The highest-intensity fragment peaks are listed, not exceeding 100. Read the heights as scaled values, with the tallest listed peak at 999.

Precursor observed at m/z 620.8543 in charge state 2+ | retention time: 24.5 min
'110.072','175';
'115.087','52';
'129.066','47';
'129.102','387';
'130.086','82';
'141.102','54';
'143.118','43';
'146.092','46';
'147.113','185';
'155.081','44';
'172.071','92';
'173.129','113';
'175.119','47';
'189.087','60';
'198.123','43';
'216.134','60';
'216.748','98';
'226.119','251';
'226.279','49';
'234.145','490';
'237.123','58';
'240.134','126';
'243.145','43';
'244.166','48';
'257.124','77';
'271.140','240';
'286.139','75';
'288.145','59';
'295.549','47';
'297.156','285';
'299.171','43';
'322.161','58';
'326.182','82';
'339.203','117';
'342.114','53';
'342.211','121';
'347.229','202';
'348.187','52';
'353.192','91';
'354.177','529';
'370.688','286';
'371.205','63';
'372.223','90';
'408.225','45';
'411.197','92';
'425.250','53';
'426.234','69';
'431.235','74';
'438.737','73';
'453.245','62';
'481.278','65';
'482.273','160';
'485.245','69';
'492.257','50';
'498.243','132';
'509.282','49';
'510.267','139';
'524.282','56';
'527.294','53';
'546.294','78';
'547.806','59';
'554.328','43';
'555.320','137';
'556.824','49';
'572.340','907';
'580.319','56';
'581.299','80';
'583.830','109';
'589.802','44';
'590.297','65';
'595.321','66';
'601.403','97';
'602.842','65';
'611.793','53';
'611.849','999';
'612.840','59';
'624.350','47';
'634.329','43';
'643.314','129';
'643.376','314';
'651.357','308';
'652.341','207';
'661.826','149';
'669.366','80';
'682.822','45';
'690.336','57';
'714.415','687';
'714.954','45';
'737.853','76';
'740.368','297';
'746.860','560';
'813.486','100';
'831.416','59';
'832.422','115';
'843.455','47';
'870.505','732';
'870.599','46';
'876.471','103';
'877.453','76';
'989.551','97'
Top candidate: QK(+114.04)GVAAPQLSK [0.99]
Modifications: a diglycine remnant of ubiquitin on K2 | Mass error: +0.4 ppm | Bond coverage: 9 of 10 | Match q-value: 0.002 | Protein match: 40s ribosomal protein s20 (A0A0F7SJL9) | Order taken from the database: P7-Q8
Explained peaks:
* 129.102 = y1-H2O
* 130.086 = y1-NH3
* 147.113 = y1
* 198.123 = int. PQ-CO
* 216.134 = y2-H2O
* 226.119 = int. PQ
* 234.145 = y2
* 240.134 = int. AAP
* 297.156 = int. APQ
* 299.171 = int. GVAA
* 326.182 = b6-H2O++
* 339.203 = int. PQL
* 347.229 = y3
* 353.192 = b2-H2O
* 354.177 = b2-NH3
* 371.205 = b2
* 411.197 = b3-NH3
* 426.234 = int. PQLS
* 438.737 = b8-H2O++
* 509.282 = b4-H2O
* 510.267 = b4-NH3
* 527.294 = b4
* 547.806 = b10++
* 554.328 = y5-H2O
* 556.824 = y10++
* 572.340 = y5
* 580.319 = b5-H2O
* 581.299 = b5-NH3
* 611.849 = precursor-H2O++
* 643.376 = y6
* 651.357 = b6-H2O
* 652.341 = b6-NH3
* 669.366 = b6
* 714.415 = y7
* 813.486 = y8
* 870.505 = y9
* 876.471 = b8-H2O
* 877.453 = b8-NH3
* 989.551 = b9-H2O

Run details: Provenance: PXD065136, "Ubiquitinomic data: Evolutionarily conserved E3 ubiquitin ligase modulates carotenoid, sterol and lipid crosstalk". Sample source (organism): Phaffia rhodozyma. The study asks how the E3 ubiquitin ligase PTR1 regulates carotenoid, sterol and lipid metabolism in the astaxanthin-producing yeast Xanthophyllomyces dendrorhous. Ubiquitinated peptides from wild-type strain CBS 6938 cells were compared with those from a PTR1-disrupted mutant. The digesting enzyme was trypsin. The peptide ions were fragmented by HCD; the mass spectrometer was Q Exactive HF-X.